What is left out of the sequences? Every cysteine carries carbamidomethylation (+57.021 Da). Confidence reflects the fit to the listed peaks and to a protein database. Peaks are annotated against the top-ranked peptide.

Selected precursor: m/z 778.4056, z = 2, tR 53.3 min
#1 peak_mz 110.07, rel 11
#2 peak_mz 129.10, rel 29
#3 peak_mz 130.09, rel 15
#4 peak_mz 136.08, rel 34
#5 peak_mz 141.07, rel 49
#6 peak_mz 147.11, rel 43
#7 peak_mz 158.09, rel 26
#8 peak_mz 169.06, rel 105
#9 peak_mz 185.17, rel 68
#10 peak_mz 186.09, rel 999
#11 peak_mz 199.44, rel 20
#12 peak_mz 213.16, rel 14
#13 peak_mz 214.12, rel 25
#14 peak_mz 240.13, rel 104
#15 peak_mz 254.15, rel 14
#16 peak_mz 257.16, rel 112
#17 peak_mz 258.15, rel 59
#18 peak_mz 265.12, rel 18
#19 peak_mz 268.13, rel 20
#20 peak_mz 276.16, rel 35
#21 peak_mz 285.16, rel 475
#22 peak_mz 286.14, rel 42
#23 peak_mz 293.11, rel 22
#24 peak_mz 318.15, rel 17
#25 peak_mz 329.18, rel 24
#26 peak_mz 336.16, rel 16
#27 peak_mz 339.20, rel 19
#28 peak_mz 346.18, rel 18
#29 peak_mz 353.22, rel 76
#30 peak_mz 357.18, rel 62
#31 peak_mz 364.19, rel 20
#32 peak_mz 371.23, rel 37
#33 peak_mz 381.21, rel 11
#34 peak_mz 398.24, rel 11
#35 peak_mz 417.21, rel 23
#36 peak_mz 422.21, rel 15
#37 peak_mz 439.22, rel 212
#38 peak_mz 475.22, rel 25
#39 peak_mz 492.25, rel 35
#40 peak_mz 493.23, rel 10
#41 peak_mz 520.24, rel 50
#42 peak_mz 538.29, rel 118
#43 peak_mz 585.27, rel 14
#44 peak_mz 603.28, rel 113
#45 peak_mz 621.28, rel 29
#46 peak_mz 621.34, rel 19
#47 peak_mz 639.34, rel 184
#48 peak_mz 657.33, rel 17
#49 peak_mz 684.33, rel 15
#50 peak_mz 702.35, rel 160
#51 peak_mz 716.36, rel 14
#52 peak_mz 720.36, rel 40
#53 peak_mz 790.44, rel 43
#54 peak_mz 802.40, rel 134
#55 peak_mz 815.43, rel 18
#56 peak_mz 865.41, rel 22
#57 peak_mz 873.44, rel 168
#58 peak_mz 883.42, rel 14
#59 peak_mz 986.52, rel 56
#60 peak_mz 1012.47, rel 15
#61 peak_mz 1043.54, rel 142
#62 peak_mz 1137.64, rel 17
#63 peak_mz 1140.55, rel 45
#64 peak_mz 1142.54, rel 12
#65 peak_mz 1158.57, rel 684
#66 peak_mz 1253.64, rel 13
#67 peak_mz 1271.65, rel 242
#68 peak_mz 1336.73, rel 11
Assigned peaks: 147.11 y1, 276.16 y2, 439.22 y3, 538.29 y4, 639.34 y5, 802.40 y6, 873.44 y7, 986.52 y8, 1043.54 y9, 1158.57 y10, 1271.65 y11, 186.09 b2, 285.16 b3, 398.24 b4, 129.10 y1-H2O, 130.09 y1-NH3, 258.15 y2-H2O, 1140.55 y10-H2O, 1253.64 y11-H2O, 169.06 b2-NH3, 268.13 b3-NH3, 381.21 b4-NH3, 158.09 a2, 257.16 a3, 185.17 int. VI-CO, 213.16 int. VI, 214.12 int. NV, 265.12 int. YT, 286.14 int. IN[+0.9840]G, 293.11 int. YE, 318.15 int. AYT-H2O, 336.16 int. AYT, 346.18 int. YTV-H2O, 357.18 int. N[+0.9840]GLA, 364.19 int. YTV, 493.23 int. TVYE, 136.08 imm Y
Proposed sequence: ANVIN[+0.9840]GLAYTVYEK
Conf.: near certain
Modified residues: deamidation on N5 | Formula: C71H110N16O23 | Theoretical neutral mass: 1554.7930 Da | Precursor mass error: +2.4 ppm | Intensity explained: 80% | Bond coverage: 12 of 13 | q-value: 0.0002 | Protein match: ABC transporter, solute-binding protein (FUT82_11165, A0A0B7GQD9) | Location: 320-333 | Observed mass: 1554.797 Da | Residues the ladder does not order: A1-N2

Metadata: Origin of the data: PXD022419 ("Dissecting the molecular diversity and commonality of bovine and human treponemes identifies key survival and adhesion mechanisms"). Sample details: organism: Treponema phagedenis; material: cell pellet. For digestion, trypsin was used. Instrument for these spectra: Q Exactive.